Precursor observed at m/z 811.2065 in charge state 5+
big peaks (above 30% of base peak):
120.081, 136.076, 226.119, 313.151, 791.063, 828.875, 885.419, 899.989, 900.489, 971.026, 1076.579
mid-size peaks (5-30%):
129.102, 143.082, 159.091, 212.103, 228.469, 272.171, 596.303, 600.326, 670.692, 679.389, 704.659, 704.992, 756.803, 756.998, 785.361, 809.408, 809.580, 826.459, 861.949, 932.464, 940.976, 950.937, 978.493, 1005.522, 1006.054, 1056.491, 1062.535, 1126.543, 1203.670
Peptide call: AAPQSPSVPKKPGPPVLSSDPNMLSNEEAGHHFEQMLK - 0.60
Neutral mass: 4050.996 Da
Peaks accounted for:
m/z 120.08: immonium F
m/z 129.10: y1-H2O
m/z 143.08: b2
m/z 313.15: int(PQS)
m/z 596.30: int(PQSPSV)
m/z 704.66: y18+++
m/z 704.99: y18+++ iso1
m/z 785.36: y13++
m/z 828.88: y14++
m/z 885.42: y15++
m/z 932.46: y7
m/z 950.94: y16++
m/z 971.03: b20++
m/z 1056.49: y18++
m/z 1076.58: b22++
m/z 1126.54: y9

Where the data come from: The sample under study is from Homo sapiens. The sample: strain: HEK-293T; material: nuclear extract; extract: mNeonGreen-Trap immunoprecipitation. The digestion used trypsin. These are HCD spectra acquired on Orbitrap Exploris 480.